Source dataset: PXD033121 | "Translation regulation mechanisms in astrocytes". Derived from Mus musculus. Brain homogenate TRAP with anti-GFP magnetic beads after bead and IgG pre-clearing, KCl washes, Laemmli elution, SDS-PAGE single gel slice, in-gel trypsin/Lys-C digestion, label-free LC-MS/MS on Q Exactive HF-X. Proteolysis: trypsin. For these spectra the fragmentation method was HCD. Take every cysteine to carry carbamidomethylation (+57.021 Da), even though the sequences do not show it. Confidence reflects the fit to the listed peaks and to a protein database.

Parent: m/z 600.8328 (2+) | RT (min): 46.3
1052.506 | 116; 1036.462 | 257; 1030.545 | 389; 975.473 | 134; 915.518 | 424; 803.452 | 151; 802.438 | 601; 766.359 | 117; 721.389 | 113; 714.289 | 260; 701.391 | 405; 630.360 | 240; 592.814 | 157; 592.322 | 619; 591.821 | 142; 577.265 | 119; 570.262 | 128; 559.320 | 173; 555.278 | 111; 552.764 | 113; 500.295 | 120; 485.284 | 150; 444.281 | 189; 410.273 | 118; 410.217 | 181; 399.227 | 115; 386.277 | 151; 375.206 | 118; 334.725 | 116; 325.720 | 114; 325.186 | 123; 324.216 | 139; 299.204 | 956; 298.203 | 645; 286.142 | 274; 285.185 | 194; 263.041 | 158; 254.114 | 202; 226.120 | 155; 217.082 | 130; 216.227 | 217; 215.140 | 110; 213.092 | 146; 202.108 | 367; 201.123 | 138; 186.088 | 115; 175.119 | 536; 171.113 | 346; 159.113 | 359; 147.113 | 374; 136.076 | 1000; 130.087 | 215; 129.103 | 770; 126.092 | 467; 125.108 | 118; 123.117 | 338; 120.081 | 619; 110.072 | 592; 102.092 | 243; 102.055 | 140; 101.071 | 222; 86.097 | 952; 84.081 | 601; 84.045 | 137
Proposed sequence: (+42.01)-KDITAALAAER
Match confidence: 90%
Formula: C51H89N15O18
Calculated mass: 1199.6510 Da
Explained intensity: 34%
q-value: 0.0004
Observed mass: 1199.651 Da
Stretches of unproven order: L7-A8, A9-E10
Peak labels: 86.097 [imm(L/I)]; 592.322 [parent-NH3++]; 84.081 [imm(K-NH3)]; 802.438 [y8]; 175.119 [y1]; 915.518 [y9]; 701.391 [y7]; 1030.545 [y10]; 171.113 [b1]; 286.142 [b2]; 630.360 [y6]; 559.320 [y5]; 591.821 [parent-H2O++]; 102.055 [imm(E)]; 84.045 [imm(E-H2O)]; 375.206 [y3]; 399.227 [b3]